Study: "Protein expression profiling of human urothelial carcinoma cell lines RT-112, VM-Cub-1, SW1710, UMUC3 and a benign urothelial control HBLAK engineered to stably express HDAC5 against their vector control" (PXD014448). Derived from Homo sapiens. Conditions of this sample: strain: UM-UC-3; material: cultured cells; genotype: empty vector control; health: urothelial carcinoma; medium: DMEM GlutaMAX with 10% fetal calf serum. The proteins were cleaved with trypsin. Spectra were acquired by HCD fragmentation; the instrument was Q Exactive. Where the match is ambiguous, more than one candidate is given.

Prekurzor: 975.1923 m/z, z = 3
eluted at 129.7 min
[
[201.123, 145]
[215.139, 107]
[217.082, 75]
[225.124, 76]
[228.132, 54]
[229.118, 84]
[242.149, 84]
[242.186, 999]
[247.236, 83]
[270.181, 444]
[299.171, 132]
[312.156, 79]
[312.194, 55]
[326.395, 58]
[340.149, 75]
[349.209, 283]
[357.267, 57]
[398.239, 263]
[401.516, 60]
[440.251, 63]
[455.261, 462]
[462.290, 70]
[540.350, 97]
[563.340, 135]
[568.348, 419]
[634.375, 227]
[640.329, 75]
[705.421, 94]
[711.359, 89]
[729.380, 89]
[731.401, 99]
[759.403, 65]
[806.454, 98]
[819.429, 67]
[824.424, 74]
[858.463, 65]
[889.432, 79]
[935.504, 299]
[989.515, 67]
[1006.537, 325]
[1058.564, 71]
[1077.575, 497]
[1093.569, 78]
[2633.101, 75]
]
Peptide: (cam)-VIQGLYSGVTTVELDTLAAETAATLTTK [75%]
Measured neutral mass: 2922.555 Da
Ions assigned: 242.19 [a2], 1077.58 [y11], 455.26 [b4], 270.18 [b2], 568.35 [b5], 1006.54 [y10], 935.50 [y9], 349.21 [y3], 398.24 [b3], 634.38 [y6], 201.12 [int VT], 563.34 [y5], 299.17 [int IQG], 215.14 [int TL], 731.40 [b6], 806.45 [y8], 540.35 [a5], 705.42 [y7], 229.12 [int VE], 242.15 [int IQ], 217.08 [int DT], 1058.56 [b10-NH3], 462.29 [y4], 989.52 [y10-NH3]